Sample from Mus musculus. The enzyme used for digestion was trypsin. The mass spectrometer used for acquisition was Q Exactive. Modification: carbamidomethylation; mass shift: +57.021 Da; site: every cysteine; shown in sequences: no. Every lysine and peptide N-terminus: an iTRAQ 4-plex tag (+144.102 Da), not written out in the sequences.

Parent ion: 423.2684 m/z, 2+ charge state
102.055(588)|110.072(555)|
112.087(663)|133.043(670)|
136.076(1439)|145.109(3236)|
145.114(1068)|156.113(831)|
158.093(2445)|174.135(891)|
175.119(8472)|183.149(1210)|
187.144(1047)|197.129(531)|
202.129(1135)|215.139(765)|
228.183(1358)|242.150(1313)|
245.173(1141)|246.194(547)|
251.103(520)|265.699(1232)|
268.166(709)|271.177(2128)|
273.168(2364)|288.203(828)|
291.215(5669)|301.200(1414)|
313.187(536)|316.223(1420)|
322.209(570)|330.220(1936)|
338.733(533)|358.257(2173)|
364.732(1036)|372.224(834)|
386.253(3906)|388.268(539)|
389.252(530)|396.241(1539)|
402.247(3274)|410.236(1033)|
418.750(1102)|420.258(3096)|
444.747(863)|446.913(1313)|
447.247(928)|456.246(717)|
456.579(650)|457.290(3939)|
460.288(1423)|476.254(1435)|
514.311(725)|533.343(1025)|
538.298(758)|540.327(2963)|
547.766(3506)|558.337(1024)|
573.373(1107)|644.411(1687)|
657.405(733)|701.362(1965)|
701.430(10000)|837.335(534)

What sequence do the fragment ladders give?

The precursor has m/z 423.2684 and charge 2+, which gives a neutral mass of 844.522 Da.

Start at 19.018 (water plus a proton) and follow the y series from the C-terminus:
y1 175.119: +156.101 = R
y2 288.203: +113.084 = L/I
y3 389.252: +101.049 = T
y4 460.288: +71.036 = A
y5 573.373: +113.085 = L/I
y6 644.411: +71.038 = A
What is left from the last y ion to MH+: 201.12 = G with the terminal +144.10

b ions: N-terminus first, starting mass one proton (1.007):
b1 202.129: +201.122 = G with the terminal +144.10
b2 273.168: +71.039 = A
b3 386.253: +113.085 = L/I
b4 457.290: +71.037 = A
b5 558.337: +101.047 = T
Subtract the last b ion from the whole peptide (MH+, less water): 269.18 = a gap consistent with L/I + R

Match = GALATLR, mass (calc.) = 844.525 Da. The masses do not tell L from I, so that choice is not read from the ladders.

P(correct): 99%
Fragment ions: 175.119 [y1] | 457.290 [b4] | 386.253 [b3] | 145.109 [tag ion] | 540.327 [b5-18] | 158.093 [y1-17] | 273.168 [b2] | 358.257 [a3] | 271.177 [y2-17] | 644.411 [y6] | 460.288 [y4] | 245.173 [a2] | 202.129 [b1] | 573.373 [y5] | 558.337 [b5] | 174.135 [a1] | 372.224 [y3-17] | 288.203 [y2] | 112.087 [imm R-17] | 389.252 [y3]